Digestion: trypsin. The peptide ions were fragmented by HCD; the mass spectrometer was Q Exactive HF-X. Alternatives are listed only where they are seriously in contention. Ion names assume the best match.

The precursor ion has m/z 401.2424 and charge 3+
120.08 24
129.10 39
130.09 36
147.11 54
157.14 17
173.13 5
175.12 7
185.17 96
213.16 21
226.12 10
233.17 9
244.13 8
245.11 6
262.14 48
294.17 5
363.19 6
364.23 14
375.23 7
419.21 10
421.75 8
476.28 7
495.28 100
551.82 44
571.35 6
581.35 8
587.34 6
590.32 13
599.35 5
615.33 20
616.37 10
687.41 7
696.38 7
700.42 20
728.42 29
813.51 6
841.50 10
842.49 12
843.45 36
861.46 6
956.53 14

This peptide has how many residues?
Peptide length = 10 residues.

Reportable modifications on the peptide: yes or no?
Modifications to report: none.

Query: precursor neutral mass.
That works out to 1200.705 Da: (m/z − 1.00728) × 3.

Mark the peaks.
{"120.08": "imm(F)", "129.10": "y1-H2O+", "130.09": "y1-NH3+", "147.11": "y1+", "185.17": "a2+", "213.16": "b2+", "244.13": "y2-H2O+", "245.11": "y2-NH3+", "262.14": "y2+", "364.23": "y6++", "375.23": "y3+", "419.21": "int FDR", "421.75": "y7++", "495.28": "y8++", "551.82": "y9++", "571.35": "y5+", "700.42": "a6+", "728.42": "b6+", "842.49": "y7+"}

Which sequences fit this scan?
#1 VLFDRPVIDK (99%)

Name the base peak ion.
That's y8++ at m/z 495.28, in other words the last 8 residues (FDRPVIDK), charge 2+.

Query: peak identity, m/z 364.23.
You are looking at y6++ at m/z 364.23, which corresponds to the last 6 residues (RPVIDK), charge 2+.

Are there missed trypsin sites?
None present.